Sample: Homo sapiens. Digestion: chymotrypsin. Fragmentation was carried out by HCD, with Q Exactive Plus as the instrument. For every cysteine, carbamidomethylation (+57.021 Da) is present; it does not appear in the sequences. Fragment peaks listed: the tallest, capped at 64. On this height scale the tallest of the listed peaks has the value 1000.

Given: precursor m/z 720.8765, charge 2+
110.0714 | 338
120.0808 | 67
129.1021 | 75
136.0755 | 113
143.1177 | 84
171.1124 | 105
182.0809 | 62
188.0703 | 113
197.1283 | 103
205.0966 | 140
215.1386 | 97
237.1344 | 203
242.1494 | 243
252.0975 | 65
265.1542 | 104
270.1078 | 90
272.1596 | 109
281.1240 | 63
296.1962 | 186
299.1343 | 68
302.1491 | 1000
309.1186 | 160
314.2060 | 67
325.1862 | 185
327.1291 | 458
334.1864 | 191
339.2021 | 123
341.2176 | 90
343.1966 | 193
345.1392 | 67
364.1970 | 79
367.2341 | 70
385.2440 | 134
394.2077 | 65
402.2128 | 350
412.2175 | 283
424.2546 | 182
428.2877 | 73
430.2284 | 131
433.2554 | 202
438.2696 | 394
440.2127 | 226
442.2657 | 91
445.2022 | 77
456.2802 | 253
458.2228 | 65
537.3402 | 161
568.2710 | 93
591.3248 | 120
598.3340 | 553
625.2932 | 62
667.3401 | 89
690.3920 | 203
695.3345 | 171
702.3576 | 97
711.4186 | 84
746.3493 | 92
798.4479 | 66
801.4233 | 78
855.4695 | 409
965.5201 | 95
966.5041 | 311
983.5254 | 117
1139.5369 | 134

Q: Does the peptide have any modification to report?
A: No, nothing to report.

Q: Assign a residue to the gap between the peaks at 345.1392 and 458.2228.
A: The step is 113.0836; leucine or isoleucine (L/I) has residue mass 113.0841 and matches it.

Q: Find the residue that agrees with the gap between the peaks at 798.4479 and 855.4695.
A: The distance between the peaks is 57.0216, which fits the residue mass of glycine (G), 57.0215.

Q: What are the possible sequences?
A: EGTGLQGSLPVHVF (very high, 99%)

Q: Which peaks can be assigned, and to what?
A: 265.1542 y(2) | 402.2128 y(3) | 598.3340 y(5) | 711.4186 y(6) | 798.4479 y(7) | 855.4695 y(8) | 983.5254 y(9) | 345.1392 b(4) | 458.2228 b(5) | 965.5201 y(9)-H2O | 966.5041 y(9)-NH3 | 270.1078 b(3)-H2O | 327.1291 b(4)-H2O | 440.2127 b(5)-H2O | 568.2710 b(6)-H2O | 625.2932 b(7)-H2O | 430.2284 a(5) | 272.1596 internal TGL | 334.1864 internal PVH | 433.2554 internal PVHV | 110.0714 H immonium | 120.0808 F immonium